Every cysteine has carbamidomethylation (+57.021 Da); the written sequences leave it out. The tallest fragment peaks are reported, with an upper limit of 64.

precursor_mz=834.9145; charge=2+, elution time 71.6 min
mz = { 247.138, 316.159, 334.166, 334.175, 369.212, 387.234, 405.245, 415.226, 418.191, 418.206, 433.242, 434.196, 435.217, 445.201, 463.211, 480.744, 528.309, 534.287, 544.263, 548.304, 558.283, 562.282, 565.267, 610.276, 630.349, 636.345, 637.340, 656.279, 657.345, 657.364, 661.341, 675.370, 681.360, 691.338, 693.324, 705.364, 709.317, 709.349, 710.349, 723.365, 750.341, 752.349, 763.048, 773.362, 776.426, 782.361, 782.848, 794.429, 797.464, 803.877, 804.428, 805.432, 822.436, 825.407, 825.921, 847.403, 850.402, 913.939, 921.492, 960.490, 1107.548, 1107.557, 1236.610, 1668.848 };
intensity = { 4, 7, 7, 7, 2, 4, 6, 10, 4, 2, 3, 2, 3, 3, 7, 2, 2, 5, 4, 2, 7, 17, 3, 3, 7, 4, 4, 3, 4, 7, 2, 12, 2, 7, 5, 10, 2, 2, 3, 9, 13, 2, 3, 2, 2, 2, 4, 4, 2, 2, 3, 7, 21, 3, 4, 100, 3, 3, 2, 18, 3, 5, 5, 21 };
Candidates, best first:
- VFSVEFLPGQFDQR	secure
Molecular formula: C78H113N19O22
Calculated monoisotopic mass: 1667.8308 Da
Precursor error: -9.8 ppm
Intensity explained: 60%
Bonds covered: 10 of 13
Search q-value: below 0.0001
Neutral mass: 1667.814 Da
Residues the ladder does not order: V1-F2, D12-R14
Fragment annotation:
ion	m/z
y3	418.206
y4	565.267
y5	693.324
y6	750.341
y7	847.403
y8	960.490
y8++	480.744
y9	1107.557
y10	1236.610
b2	247.138
b3	334.175
b4	433.242
b5	562.282
b6	709.349
b7	822.436
y10-NH3++	610.276
b3-H2O	316.159
b4-H2O	415.226
b5-H2O	544.263
b6-H2O	691.338
b7-H2O	804.428
a4	405.245
a5	534.287
a6	681.360
precursor-H2O++	825.921

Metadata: The protease here was trypsin.